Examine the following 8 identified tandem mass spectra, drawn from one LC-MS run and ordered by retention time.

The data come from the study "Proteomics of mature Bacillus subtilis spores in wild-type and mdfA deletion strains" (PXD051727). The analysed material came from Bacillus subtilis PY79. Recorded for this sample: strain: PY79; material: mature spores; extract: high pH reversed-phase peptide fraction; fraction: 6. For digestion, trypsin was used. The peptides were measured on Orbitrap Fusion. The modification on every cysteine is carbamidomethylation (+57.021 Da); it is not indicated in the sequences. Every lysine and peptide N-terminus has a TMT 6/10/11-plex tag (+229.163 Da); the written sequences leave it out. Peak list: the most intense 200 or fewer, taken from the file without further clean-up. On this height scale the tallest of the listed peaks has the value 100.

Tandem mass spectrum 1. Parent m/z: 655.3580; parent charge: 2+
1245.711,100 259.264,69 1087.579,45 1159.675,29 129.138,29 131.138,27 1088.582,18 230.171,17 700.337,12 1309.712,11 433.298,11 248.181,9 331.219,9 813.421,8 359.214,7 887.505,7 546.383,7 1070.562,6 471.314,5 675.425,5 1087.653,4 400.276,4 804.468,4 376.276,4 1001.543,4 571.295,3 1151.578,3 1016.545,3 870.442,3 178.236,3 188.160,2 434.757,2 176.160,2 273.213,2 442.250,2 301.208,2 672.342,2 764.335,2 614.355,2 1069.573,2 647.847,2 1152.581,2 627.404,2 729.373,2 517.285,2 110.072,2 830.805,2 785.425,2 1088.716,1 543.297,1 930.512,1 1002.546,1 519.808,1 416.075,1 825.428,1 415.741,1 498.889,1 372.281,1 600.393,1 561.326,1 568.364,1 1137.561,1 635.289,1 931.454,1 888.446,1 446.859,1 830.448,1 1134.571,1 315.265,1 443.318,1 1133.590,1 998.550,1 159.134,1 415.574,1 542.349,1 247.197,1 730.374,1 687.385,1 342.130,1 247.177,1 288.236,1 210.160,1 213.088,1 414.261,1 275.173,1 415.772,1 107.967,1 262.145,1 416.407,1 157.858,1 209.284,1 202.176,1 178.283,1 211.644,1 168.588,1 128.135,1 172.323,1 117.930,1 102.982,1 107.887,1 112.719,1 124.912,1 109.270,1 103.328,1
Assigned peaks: 376.276 (y1 +K); 433.298 (y2 +G); 546.383 (y3 +I); 675.425 (y4 +E); 804.468 (y5 +E); 359.214 (b1 +E); 635.289 (b3 +M[+15.9949]E); 764.335 (b4 +E); 887.505 (y6-CH4SO); 442.250 (b2-CH4SO); 571.295 (b3-CH4SO); 700.337 (b4-CH4SO); 813.421 (b5-CH4SO); 870.442 (b6-CH4SO); 331.219 (a1); 1309.712 (precursor); 230.171 (tag ion); 128.135 (reporter); 129.138 (reporter); 131.138 (reporter)
Candidate peptides:
* EM[+15.9949]EEIGK, strong
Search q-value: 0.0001; Source protein: Probable fructose-bisphosphate aldolase (fbaA, P13243); Precursor neutral mass: 1308.701 Da

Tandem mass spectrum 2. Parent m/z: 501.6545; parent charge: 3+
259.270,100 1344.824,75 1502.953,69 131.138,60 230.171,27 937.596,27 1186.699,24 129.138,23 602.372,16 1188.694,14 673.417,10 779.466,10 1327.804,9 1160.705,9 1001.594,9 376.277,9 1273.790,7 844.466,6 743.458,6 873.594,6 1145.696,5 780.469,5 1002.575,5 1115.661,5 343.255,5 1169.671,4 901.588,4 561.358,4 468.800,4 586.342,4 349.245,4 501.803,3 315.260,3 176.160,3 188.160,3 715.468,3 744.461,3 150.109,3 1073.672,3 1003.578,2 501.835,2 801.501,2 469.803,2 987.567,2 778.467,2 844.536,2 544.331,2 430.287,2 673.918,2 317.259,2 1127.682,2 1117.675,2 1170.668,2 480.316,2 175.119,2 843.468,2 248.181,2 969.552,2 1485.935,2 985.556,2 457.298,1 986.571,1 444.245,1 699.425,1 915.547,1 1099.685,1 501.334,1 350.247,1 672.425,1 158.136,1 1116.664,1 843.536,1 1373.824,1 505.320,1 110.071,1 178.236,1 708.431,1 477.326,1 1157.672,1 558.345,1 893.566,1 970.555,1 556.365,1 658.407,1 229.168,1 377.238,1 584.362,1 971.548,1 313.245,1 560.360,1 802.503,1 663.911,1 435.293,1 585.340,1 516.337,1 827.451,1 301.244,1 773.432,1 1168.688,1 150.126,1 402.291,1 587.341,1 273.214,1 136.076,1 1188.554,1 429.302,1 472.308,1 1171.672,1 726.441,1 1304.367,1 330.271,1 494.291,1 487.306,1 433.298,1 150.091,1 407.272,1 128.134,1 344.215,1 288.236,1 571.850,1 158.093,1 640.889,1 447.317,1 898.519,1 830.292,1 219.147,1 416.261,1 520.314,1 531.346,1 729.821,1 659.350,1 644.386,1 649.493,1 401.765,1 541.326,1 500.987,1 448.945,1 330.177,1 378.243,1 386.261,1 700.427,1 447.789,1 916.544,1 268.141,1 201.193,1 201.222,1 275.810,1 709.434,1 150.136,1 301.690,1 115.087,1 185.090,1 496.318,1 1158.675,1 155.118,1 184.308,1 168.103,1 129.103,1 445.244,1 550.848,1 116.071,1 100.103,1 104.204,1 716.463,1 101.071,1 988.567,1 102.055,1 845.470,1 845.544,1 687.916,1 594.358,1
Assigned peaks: 376.277 (y1 +K); 505.320 (y2 +E); 602.372 (y3 +P); 301.690 (y3++); 480.316 (y4++ +K); 1073.672 (y5 +N); 1160.705 (y6 +S); 343.255 (b1 +L); 430.287 (b2 +S); 544.331 (b3 +N); 901.588 (b4 +K); 1127.682 (b6 +PE); 487.306 (y2-H2O); 584.362 (y3-H2O); 585.340 (y3-NH3); 571.850 (y6-H2O++); 315.260 (a1); 402.291 (a2); 516.337 (a3); 873.594 (a4); 1099.685 (a6); 1502.953 (precursor); 102.055 (imm E); 230.171 (tag ion); 128.134 (reporter); 129.138 (reporter); 131.138 (reporter)
Candidate peptides:
* LSNKPEK, strong
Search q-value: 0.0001; Source protein: Large ribosomal subunit protein uL3 (rplC, P42920); Precursor neutral mass: 1501.942 Da

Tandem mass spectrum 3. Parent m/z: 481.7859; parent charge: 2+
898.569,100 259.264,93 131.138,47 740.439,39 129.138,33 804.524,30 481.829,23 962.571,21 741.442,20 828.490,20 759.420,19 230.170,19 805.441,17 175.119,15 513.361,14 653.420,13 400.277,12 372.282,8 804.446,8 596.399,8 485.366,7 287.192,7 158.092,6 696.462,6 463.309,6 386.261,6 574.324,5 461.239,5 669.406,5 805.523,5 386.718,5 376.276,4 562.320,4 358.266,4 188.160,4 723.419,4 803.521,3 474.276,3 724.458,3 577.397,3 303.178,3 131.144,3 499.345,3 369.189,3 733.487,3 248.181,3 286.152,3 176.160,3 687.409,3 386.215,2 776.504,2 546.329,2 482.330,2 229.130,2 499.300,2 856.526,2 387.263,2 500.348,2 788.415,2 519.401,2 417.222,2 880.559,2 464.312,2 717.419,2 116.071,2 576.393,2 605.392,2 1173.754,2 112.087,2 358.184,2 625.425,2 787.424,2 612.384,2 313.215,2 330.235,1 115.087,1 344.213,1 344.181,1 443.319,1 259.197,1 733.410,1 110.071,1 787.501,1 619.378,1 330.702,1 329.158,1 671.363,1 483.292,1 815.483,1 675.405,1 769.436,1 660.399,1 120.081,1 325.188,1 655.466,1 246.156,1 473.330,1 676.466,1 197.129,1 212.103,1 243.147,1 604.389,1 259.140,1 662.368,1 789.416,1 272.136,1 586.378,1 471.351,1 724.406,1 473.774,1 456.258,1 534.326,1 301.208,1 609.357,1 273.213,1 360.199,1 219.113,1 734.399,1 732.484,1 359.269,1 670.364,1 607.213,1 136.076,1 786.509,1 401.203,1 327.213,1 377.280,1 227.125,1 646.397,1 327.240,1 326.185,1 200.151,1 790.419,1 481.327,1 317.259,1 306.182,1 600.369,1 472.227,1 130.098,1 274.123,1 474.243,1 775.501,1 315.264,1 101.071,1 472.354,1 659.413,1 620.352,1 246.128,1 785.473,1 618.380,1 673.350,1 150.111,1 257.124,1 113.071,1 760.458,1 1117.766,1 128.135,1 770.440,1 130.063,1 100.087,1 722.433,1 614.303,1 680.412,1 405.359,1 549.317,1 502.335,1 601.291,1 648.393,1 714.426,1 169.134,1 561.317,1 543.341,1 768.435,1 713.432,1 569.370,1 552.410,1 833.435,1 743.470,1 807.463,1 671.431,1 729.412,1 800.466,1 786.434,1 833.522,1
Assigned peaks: 175.119 (y1 +R); 246.156 (y2 +A); 303.178 (y3 +G); 287.192 (b1 +G); 400.277 (b2 +L); 513.361 (b3 +L); 660.399 (b4 +M[+15.9949]); 717.419 (b5 +G); 158.092 (y1-NH3); 229.130 (y2-NH3); 286.152 (y3-NH3); 386.215 (y4-CH4SO); 499.300 (y5-CH4SO); 612.384 (y6-CH4SO); 596.399 (b4-CH4SO); 653.420 (b5-CH4SO); 724.458 (b6-CH4SO); 259.197 (a1); 372.282 (a2); 485.366 (a3); 962.571 (precursor); 112.087 (imm R-NH3); 230.170 (tag ion); 128.135 (reporter); 129.138 (reporter); 131.138 (reporter); 131.144 (reporter)
Candidate peptides:
* GLLM[+15.9949]GAR, strong
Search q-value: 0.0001; Source protein: Protein YloV (yloV, O34751); Precursor neutral mass: 961.557 Da

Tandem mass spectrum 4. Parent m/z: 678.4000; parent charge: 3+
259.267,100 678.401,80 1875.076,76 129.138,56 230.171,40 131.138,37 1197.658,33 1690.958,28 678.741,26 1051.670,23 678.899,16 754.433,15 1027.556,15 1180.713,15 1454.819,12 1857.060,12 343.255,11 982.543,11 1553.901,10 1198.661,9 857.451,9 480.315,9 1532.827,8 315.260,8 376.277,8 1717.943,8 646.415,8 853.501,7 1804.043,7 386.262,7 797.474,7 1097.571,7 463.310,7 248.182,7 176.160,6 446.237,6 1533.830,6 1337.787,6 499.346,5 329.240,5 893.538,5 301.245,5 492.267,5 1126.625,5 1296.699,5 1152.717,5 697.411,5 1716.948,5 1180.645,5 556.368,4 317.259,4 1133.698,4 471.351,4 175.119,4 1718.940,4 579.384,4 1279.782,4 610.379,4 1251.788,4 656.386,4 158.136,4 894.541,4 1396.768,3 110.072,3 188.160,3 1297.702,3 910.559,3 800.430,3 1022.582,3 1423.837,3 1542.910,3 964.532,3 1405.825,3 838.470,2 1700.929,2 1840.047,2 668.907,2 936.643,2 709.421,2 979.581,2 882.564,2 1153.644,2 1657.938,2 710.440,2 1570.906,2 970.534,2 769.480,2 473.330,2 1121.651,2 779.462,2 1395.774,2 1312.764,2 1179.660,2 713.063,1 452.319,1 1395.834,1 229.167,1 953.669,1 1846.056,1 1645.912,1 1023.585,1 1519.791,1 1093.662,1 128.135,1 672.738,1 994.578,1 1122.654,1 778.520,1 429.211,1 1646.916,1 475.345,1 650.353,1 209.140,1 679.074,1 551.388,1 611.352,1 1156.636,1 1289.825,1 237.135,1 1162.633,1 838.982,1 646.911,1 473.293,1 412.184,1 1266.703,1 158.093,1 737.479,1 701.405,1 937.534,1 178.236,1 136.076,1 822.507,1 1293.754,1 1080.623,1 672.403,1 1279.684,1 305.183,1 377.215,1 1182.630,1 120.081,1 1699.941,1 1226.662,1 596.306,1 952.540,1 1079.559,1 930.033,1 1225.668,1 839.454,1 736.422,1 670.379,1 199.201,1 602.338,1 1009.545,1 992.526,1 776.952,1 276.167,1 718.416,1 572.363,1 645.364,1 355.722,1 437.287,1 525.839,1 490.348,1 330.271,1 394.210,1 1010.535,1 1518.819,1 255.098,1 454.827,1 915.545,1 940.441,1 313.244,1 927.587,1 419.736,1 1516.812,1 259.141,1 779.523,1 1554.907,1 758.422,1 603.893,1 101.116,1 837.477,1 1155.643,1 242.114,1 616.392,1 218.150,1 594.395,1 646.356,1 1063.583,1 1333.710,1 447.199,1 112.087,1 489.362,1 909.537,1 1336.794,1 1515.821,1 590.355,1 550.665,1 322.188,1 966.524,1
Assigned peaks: 376.277 (y1 +K); 463.310 (y2 +S); 610.379 (y3 +F); 697.411 (y4 +S); 754.433 (y5 +G); 853.501 (y6 +V); 982.543 (y7 +E); 1097.571 (y8 +D); 1454.819 (y9 +K); 1553.901 (y10 +V); 1690.958 (y11 +H); 343.255 (b1 +I); 480.315 (b2 +H); 579.384 (b3 +V); 936.643 (b4 +K); 1051.670 (b5 +D); 1180.713 (b6 +E); 1279.782 (b7 +V); 1336.794 (b8 +G); 668.907 (b8++); 1423.837 (b9 +S); 1570.906 (b10 +F); 1657.938 (b11 +S); 736.422 (y5-H2O); 964.532 (y7-H2O); 1079.559 (y8-H2O); 837.477 (y11-NH3++); 1405.825 (b9-H2O); 776.952 (b10-H2O++); 315.260 (a1); 452.319 (a2); 551.388 (a3); 1152.717 (a6); 1251.788 (a7); 1395.834 (a9); 1542.910 (a10); 672.403 (precursor-H2O+++); 672.738 (precursor-NH3+++); 572.363 (internal VKD); 594.395 (internal HVK); 602.338 (internal KDE); 701.405 (internal VKDE); 709.421 (internal HVKD); 110.072 (imm H); 120.081 (imm F); 230.171 (tag ion); 128.135 (reporter); 129.138 (reporter); 131.138 (reporter); 1554.907 (y10 13C)
Candidate peptides:
* IHVKDEVGSFSK, strong
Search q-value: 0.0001; Source protein: Homoserine dehydrogenase (hom, P19582); Precursor neutral mass: 2032.178 Da

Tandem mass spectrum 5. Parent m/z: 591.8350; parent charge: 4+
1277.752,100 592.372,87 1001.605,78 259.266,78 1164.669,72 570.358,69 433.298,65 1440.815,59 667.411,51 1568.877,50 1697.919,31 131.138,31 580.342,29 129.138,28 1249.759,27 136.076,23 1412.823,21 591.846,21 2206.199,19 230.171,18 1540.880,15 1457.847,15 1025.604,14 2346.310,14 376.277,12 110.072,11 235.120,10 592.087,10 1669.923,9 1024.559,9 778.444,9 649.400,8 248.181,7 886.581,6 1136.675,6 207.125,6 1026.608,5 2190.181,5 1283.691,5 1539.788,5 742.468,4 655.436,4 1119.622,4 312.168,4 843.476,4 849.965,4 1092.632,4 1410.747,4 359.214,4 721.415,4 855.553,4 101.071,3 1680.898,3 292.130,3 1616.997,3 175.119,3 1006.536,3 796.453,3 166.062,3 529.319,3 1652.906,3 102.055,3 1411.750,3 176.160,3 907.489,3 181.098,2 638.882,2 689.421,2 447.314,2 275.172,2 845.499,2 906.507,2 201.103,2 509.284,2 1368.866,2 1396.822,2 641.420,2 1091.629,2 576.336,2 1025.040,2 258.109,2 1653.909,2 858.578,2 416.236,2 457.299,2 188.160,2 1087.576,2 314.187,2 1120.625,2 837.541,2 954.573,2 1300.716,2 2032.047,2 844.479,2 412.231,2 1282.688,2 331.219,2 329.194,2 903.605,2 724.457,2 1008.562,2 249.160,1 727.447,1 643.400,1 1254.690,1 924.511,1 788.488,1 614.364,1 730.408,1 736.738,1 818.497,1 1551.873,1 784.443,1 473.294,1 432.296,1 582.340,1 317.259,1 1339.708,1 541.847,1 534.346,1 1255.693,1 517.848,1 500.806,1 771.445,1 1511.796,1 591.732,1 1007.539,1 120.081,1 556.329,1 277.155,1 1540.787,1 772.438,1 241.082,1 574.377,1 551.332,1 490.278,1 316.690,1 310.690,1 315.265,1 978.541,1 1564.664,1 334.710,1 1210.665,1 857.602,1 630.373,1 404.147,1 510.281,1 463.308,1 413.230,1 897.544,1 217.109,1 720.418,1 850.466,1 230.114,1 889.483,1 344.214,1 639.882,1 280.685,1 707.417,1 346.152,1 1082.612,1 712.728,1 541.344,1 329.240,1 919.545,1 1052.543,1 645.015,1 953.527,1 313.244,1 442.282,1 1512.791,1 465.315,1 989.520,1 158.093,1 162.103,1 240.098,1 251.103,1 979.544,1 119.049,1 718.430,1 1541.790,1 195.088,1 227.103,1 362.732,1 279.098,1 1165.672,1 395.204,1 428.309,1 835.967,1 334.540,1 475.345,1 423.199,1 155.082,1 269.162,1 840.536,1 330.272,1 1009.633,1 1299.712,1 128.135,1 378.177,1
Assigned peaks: 376.277 (y1 +K); 433.298 (y2 +G); 570.358 (y3 +H); 667.411 (y4 +P); 796.453 (y5 +E); 924.511 (y6 +Q); 1087.576 (y7 +Y); 359.214 (b1 +E); 416.236 (b2 +G); 529.319 (b3 +L); 886.581 (b4 +K); 1001.605 (b5 +D); 1164.669 (b6 +Y); 1277.752 (b7 +L); 1440.815 (b8 +Y); 1568.877 (b9 +Q); 1697.919 (b10 +E); 649.400 (y4-H2O); 778.444 (y5-H2O); 906.507 (y6-H2O); 907.489 (y6-NH3); 630.373 (b7-H2O++); 1680.898 (b10-NH3); 889.483 (b11-NH3++); 331.219 (a1); 858.578 (a4); 1136.675 (a6); 1249.759 (a7); 1412.823 (a8); 1540.880 (a9); 1669.923 (a10); 195.088 (internal HG); 207.125 (internal PH-CO); 227.103 (internal EP); 230.114 (internal QE-CO); 235.120 (internal PH); 240.098 (internal QE-H2O); 249.160 (internal YL-CO); 251.103 (internal DY-CO); 258.109 (internal QE); 277.155 (internal YL); 279.098 (internal DY); 292.130 (internal YQ); 473.294 (internal KD); 643.400 (internal GLKD); 101.071 (imm Q); 102.055 (imm E); 110.072 (imm H); 136.076 (imm Y); 230.171 (tag ion); 128.135 (reporter); 129.138 (reporter); 131.138 (reporter); 1165.672 (b6 13C)
Candidate peptides:
* EGLKDYLYQEPHGK, very strong
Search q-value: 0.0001; Source protein: Spore coat protein G (cotG, P39801); Precursor neutral mass: 2363.311 Da

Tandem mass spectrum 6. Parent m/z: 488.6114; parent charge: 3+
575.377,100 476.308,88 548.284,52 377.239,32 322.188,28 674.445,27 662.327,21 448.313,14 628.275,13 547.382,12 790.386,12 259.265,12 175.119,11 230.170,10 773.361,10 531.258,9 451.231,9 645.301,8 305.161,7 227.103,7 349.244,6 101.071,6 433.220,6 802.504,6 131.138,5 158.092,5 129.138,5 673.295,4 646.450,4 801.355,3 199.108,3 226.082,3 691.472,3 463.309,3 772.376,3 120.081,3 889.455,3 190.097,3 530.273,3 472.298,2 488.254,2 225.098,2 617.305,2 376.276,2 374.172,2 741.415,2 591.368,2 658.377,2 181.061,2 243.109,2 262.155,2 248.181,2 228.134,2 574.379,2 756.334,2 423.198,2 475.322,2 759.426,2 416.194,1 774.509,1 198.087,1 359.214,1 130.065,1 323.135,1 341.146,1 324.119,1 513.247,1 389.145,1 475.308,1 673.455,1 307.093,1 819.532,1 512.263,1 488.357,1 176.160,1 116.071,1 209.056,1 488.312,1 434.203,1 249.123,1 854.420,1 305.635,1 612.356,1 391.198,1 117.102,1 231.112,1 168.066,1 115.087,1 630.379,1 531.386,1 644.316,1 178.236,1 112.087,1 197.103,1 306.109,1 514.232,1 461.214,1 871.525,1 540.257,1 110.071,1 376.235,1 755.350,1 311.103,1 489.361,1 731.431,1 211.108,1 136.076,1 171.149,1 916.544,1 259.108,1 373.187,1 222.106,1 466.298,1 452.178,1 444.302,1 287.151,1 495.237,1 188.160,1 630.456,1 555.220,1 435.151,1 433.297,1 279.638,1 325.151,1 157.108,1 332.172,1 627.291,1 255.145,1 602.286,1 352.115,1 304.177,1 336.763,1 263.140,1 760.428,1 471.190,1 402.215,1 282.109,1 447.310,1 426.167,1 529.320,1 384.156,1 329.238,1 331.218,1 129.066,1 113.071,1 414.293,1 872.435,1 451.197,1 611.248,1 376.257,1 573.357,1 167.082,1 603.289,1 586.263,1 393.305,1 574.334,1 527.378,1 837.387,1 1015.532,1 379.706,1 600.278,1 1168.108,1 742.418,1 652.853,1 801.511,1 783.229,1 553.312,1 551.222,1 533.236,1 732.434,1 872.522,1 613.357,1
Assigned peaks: 175.119 (y1 +R); 322.188 (y2 +F); 451.231 (y3 +E); 548.284 (y4 +P); 662.327 (y5 +N); 790.386 (y6 +Q); 889.455 (y7 +V); 377.239 (b1 +F); 476.308 (b2 +V); 575.377 (b3 +V); 674.445 (b4 +V); 802.504 (b5 +Q); 916.544 (b6 +N); 157.108 (y1-H2O); 158.092 (y1-NH3); 304.177 (y2-H2O); 305.161 (y2-NH3); 433.220 (y3-H2O); 434.203 (y3-NH3); 530.273 (y4-H2O); 531.258 (y4-NH3); 644.316 (y5-H2O); 645.301 (y5-NH3); 772.376 (y6-H2O); 773.361 (y6-NH3); 872.435 (y7-NH3); 349.244 (a1); 448.313 (a2); 547.382 (a3); 646.450 (a4); 774.509 (a5); 199.108 (internal PE-CO); 227.103 (internal PE); 228.134 (internal VQ); 243.109 (internal QN); 323.135 (internal NPE-H2O); 341.146 (internal NPE); 374.172 (internal PEF); 101.071 (imm Q); 112.087 (imm R-NH3); 120.081 (imm F); 230.170 (tag ion); 129.138 (reporter); 131.138 (reporter)
Candidate peptides:
* FVVVQNPEFR, very strong
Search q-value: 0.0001; Source protein: Putative NAD(P)H nitroreductase YfkO (yfkO, O34475); Precursor neutral mass: 1462.812 Da

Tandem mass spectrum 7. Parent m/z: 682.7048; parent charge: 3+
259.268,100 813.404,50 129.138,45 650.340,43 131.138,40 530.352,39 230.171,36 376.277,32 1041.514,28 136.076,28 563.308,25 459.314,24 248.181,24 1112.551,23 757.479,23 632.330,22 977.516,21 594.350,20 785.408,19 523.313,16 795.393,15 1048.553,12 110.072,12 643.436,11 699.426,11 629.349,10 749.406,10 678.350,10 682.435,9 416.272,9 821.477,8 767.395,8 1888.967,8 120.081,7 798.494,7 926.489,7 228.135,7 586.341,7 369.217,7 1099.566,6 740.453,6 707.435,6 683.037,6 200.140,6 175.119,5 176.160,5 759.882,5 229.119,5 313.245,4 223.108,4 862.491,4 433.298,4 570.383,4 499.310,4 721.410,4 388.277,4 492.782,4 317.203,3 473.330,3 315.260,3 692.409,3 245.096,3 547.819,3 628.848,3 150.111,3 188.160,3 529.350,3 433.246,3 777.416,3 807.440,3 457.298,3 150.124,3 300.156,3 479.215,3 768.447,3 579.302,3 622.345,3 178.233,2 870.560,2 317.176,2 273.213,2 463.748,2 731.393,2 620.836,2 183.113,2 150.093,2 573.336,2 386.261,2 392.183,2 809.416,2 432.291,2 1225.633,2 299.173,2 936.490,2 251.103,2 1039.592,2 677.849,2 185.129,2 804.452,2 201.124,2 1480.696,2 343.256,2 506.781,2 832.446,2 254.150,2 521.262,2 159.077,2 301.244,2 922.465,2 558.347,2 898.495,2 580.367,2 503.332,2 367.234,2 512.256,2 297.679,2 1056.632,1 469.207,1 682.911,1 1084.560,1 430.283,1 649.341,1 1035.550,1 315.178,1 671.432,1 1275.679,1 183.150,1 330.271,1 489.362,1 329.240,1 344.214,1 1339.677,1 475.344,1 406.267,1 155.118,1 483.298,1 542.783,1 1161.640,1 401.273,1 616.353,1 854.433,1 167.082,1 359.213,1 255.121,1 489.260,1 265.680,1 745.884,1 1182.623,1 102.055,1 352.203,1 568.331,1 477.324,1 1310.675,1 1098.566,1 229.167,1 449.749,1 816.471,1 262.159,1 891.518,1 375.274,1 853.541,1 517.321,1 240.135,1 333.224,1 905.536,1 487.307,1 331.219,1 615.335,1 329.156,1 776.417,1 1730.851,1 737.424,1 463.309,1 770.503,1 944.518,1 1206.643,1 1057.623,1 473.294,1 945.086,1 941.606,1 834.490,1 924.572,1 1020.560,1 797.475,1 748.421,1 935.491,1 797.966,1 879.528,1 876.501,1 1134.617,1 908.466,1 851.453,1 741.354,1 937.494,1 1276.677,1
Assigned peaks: 376.277 (y1 +K); 523.313 (y2 +M[+15.9949]); 262.159 (y2++); 594.350 (y3 +A); 297.679 (y3++); 707.435 (y4 +L); 821.477 (y5 +N); 317.203 (b1 +S); 416.272 (b2 +V); 563.308 (b3 +M[+15.9949]); 650.340 (b4 +S); 813.404 (b5 +Y); 926.489 (b6 +I); 1041.514 (b7 +D); 1112.551 (b8 +A); 1225.633 (b9 +I); 1339.677 (b10 +N); 459.314 (y2-CH4SO); 530.352 (y3-CH4SO); 265.680 (y3-CH4SO++); 643.436 (y4-CH4SO); 757.479 (y5-CH4SO); 804.452 (y5-NH3); 870.560 (y6-CH4SO); 941.606 (y7-CH4SO); 1056.632 (y8-CH4SO); 499.310 (b3-CH4SO); 586.341 (b4-CH4SO); 632.330 (b4-H2O); 749.406 (b5-CH4SO); 795.393 (b5-H2O); 862.491 (b6-CH4SO); 977.516 (b7-CH4SO); 1048.553 (b8-CH4SO); 1161.640 (b9-CH4SO); 1275.679 (b10-CH4SO); 388.277 (a2); 622.345 (a4); 785.408 (a5); 898.495 (a6); 1084.560 (a8); 299.173 (internal AIN); 300.156 (internal IDA); 392.183 (internal YID); 479.215 (internal SYID); 136.076 (imm Y); 230.171 (tag ion); 129.138 (reporter); 131.138 (reporter); 1276.677 (b10-CH4SO 13C)
Candidate peptides:
* SVM[+15.9949]SYIDAINLAM[+15.9949]K, very strong
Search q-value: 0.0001; Source protein: 2-oxoisovalerate dehydrogenase subunit beta (bfmBAB, P37941); Precursor neutral mass: 2045.093 Da

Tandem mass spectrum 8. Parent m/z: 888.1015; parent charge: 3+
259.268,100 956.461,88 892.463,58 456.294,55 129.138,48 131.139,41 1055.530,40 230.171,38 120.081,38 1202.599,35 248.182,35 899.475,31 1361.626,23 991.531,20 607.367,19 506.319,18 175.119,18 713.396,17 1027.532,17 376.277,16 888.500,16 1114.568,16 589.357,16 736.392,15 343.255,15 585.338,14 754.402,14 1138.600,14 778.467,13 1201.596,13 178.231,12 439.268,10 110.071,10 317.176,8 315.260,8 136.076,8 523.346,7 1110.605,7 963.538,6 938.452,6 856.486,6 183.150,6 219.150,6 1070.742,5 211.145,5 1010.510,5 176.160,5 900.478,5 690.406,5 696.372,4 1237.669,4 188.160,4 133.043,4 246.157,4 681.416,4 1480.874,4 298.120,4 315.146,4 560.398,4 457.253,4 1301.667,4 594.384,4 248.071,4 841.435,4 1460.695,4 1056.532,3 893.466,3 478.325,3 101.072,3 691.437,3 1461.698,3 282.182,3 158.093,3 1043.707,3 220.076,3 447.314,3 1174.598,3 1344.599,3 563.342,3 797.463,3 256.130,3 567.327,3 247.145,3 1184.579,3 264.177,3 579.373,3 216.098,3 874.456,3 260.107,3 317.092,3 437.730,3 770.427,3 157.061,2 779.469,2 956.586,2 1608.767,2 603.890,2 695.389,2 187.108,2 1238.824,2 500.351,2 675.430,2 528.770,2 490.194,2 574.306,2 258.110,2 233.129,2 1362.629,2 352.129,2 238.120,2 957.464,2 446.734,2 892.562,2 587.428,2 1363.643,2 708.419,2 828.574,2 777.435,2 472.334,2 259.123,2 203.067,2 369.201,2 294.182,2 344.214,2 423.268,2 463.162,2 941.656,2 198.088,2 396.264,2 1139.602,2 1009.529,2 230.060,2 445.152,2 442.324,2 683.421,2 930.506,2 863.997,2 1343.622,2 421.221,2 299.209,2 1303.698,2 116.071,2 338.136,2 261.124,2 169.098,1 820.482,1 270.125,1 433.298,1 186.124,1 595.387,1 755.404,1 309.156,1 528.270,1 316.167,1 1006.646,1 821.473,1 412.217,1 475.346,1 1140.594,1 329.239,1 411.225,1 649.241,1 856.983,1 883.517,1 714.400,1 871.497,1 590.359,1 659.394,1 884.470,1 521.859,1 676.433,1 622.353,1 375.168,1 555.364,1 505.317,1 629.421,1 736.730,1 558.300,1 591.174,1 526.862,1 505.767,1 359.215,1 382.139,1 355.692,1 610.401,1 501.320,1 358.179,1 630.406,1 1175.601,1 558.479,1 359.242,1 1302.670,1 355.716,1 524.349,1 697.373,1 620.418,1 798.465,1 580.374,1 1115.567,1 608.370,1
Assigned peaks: 175.119 (y1 +R); 246.157 (y2 +A); 359.242 (y3 +L); 456.294 (y4 +P); 585.338 (y5 +E); 713.396 (y6 +Q); 899.475 (y7 +W); 1027.532 (y8 +Q); 1114.568 (y9 +S); 1201.596 (y10 +S); 1361.626 (y11 +C); 1460.695 (y12 +V); 343.255 (b1 +L); 506.319 (b2 +Y); 607.367 (b3 +T); 754.402 (b4 +M[+15.9949]); 841.435 (b5 +S); 956.461 (b6 +D); 1055.530 (b7 +V); 1202.599 (b8 +F); 1301.667 (b9 +V); 158.093 (y1-NH3); 439.268 (y4-NH3); 567.327 (y5-H2O); 695.389 (y6-H2O); 696.372 (y6-NH3); 1009.529 (y8-H2O); 1010.510 (y8-NH3); 1343.622 (y11-H2O); 1344.599 (y11-NH3); 589.357 (b3-H2O); 690.406 (b4-CH4SO); 736.392 (b4-H2O); 777.435 (b5-CH4SO); 892.463 (b6-CH4SO); 938.452 (b6-H2O); 991.531 (b7-CH4SO); 1138.600 (b8-CH4SO); 1184.579 (b8-H2O); 1237.669 (b9-CH4SO); 315.260 (a1); 478.325 (a2); 579.373 (a3); 1174.598 (a8); 183.150 (internal PL-CO); 198.088 (internal SQ-H2O); 203.067 (internal SD); 211.145 (internal PL); 216.098 (internal SQ); 219.150 (internal VF-CO); 220.076 (internal CS-CO); 230.060 (internal CS-H2O); 247.145 (internal VF); 248.071 (internal CS); 258.110 (internal QE); 260.107 (internal VC); 282.182 (internal PLA); 315.146 (internal QW); 411.225 (internal EPLA); 463.162 (internal CSSQ); 101.072 (imm Q); 120.081 (imm F); 133.043 (imm C(cam)); 136.076 (imm Y); 230.171 (tag ion); 129.138 (reporter); 131.139 (reporter); 580.374 (a3 13C); 590.359 (b3-H2O 13C); 608.370 (b3 13C); 697.373 (y6-NH3 13C); 714.400 (y6 13C); 755.404 (b4 13C); 893.466 (b6-CH4SO 13C); 900.478 (y7 13C); 957.464 (b6 13C); 1056.532 (b7 13C); 1115.567 (y9 13C); 1139.602 (b8-CH4SO 13C); 1175.601 (a8 13C); 1302.670 (b9 13C); 1362.629 (y11 13C); 1363.643 (y11 13C2); 1461.698 (y12 13C)
Candidate peptides:
* LYTM[+15.9949]SDVFVCSSQWQEPLAR, very strong
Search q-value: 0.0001; Source protein: Spore coat protein SA (cotSA, P46915); Precursor neutral mass: 2661.283 Da